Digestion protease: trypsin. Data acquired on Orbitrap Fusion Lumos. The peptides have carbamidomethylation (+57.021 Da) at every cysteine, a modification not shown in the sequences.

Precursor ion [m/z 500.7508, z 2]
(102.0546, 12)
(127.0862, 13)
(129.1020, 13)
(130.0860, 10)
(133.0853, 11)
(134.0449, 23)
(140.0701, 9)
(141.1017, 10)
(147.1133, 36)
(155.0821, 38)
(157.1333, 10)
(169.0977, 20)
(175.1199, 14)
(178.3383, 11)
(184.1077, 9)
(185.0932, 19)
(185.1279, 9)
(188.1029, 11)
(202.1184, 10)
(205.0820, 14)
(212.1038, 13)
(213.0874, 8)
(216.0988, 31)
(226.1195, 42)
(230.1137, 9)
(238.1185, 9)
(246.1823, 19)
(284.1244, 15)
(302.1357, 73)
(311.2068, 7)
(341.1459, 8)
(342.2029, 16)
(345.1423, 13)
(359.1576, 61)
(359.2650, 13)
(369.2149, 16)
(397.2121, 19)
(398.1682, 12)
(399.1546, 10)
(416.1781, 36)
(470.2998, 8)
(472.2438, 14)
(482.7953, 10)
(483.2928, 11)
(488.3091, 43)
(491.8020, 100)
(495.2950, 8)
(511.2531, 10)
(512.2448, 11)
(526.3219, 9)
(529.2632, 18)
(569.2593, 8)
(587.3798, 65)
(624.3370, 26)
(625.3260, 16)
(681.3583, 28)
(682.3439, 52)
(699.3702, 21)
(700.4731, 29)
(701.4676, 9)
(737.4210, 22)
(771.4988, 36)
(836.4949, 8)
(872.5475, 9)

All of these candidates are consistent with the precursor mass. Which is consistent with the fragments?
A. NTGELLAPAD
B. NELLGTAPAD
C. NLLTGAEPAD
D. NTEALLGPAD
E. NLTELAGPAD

D, sequence NTEALLGPAD.

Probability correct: 0.99
Ion assignments:
102.05	Imm-E
134.04	y1
188.10	a2
205.08	y2
216.10	b2
226.12	internal GPA
284.12	y3-H2O
302.14	y3
341.15	y4-H2O
345.14	b3
359.16	y4
398.17	b4-H2O
399.15	b4-NH3
416.18	b4
472.24	y5
511.25	b5-H2O
529.26	b5
624.34	b6-H2O
625.33	b6-NH3
681.36	b7-H2O
682.34	b7-NH3
699.37	b7